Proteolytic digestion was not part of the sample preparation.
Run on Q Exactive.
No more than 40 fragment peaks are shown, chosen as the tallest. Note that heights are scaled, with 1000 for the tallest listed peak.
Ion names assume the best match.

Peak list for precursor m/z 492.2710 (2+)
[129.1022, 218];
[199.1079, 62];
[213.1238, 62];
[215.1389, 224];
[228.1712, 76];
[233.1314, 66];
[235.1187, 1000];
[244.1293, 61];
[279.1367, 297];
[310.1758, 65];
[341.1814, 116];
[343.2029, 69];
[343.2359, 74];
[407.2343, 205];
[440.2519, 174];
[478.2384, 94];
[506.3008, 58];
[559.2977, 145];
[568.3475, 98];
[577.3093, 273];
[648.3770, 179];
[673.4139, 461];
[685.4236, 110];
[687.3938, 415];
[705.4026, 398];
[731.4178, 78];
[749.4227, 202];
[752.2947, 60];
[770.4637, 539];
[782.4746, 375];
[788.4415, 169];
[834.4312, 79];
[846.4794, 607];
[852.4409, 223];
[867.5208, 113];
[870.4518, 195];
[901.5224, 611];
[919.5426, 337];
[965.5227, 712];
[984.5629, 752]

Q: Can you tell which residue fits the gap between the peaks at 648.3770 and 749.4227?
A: Spacing 101.0457 -> threonine (T), residue mass 101.0477.

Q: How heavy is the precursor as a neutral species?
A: It comes to 982.527 Da, via (m/z − 1.00728) × 2.

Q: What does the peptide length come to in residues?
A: 9 amino acid residues.

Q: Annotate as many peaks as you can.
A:
235.1187: b(2)
846.4794: y(8)
687.3938: b(7)-H2O
705.4026: b(7)
782.4746: y(8)-CH4SO
279.1367: y(2)
577.3093: b(6)
215.1389: y(2)-CH4SO
852.4409: b(8)
407.2343: y(3)
749.4227: y(7)
648.3770: y(6)
440.2519: internal-PTAAV
788.4415: b(8)-CH4SO
559.2977: b(6)-H2O
341.1814: internal-PTAA
685.4236: y(7)-CH4SO
568.3475: internal-PTAAVK
478.2384: b(5)
834.4312: b(8)-H2O
731.4178: y(7)-H2O
228.1712: internal-VK
343.2359: y(3)-CH4SO
199.1079: internal-PT
244.1293: internal-TAA
506.3008: y(4)

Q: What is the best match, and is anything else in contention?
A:
#1 HPTAAVKM[+15.9949]L | 99%

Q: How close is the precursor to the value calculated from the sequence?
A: Expected m/z 492.2708; deviation +0.5 ppm.

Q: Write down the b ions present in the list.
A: b2, b5, b6, b7 and b8.

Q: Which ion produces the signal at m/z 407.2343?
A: mz=407.2343; ion=y(3); description=the last 3 residues (KML), charge 1+

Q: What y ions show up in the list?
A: y2, y3, y4, y6, y7 and y8.